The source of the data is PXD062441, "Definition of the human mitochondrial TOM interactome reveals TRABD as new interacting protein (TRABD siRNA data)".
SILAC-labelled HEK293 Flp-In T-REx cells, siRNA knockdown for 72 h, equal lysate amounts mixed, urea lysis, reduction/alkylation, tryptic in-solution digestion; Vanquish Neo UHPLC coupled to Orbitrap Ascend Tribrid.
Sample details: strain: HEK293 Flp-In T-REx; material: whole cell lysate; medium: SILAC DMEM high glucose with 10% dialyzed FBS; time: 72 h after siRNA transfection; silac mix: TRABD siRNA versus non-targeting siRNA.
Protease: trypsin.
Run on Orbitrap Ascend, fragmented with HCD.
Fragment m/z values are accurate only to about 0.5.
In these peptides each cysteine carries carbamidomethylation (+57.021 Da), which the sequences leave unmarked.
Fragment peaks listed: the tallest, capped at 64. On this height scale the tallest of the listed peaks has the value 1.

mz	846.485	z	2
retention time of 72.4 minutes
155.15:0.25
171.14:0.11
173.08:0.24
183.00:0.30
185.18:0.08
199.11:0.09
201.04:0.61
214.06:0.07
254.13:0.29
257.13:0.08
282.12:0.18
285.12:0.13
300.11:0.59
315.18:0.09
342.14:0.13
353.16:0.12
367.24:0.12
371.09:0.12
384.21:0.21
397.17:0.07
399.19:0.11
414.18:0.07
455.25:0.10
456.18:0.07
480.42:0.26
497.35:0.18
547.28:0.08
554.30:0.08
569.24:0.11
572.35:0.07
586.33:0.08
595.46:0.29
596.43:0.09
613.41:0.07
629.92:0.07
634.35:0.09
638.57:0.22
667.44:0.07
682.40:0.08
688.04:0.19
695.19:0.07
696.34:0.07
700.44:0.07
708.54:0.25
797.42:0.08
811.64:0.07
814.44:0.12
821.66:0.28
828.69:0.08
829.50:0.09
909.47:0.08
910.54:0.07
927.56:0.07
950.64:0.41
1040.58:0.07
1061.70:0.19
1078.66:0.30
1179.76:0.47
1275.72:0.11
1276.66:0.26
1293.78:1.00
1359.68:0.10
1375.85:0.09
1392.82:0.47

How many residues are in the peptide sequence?
Peptide length = 15 residues.

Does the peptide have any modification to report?
Yes, list a heavy SILAC label on K15.

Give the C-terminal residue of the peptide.
K, that is, lysine.

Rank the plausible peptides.
EAVVNTQELLDLLVK(+8.01) (very strong)

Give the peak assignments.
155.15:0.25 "y1"
171.14:0.11 "n/a"
173.08:0.24 "a2"
183.00:0.30 "b2-18"
185.18:0.08 "n/a"
199.11:0.09 "n/a"
201.04:0.61 "b2"
214.06:0.07 "n/a"
254.13:0.29 "y2"
257.13:0.08 "n/a"
282.12:0.18 "b3-18"
285.12:0.13 "n/a"
300.11:0.59 "b3"
315.18:0.09 "n/a"
342.14:0.13 "n/a"
353.16:0.12 "n/a"
367.24:0.12 "y3"
371.09:0.12 "n/a"
384.21:0.21 "n/a"
397.17:0.07 "n/a"
399.19:0.11 "b4"
414.18:0.07 "n/a"
455.25:0.10 "n/a"
456.18:0.07 "n/a"
480.42:0.26 "y4"
497.35:0.18 "n/a"
547.28:0.08 "n/a"
554.30:0.08 "n/a"
569.24:0.11 "n/a"
572.35:0.07 "n/a"
586.33:0.08 "a6"
595.46:0.29 "y5"
596.43:0.09 "y5 isotope"
613.41:0.07 "n/a"
629.92:0.07 "n/a"
634.35:0.09 "n/a"
638.57:0.22 "y11-18(2+)"
667.44:0.07 "n/a"
682.40:0.08 "n/a"
688.04:0.19 "y12-18(2+)"
695.19:0.07 "n/a"
696.34:0.07 "n/a"
700.44:0.07 "n/a"
708.54:0.25 "y6"
797.42:0.08 "n/a"
811.64:0.07 "n/a"
814.44:0.12 "n/a"
821.66:0.28 "y7"
828.69:0.08 "n/a"
829.50:0.09 "n/a"
909.47:0.08 "n/a"
910.54:0.07 "n/a"
927.56:0.07 "n/a"
950.64:0.41 "y8"
1040.58:0.07 "n/a"
1061.70:0.19 "y9-17"
1078.66:0.30 "y9"
1179.76:0.47 "y10"
1275.72:0.11 "y11-18"
1276.66:0.26 "y11-17"
1293.78:1.00 "y11"
1359.68:0.10 "n/a"
1375.85:0.09 "y12-17"
1392.82:0.47 "y12"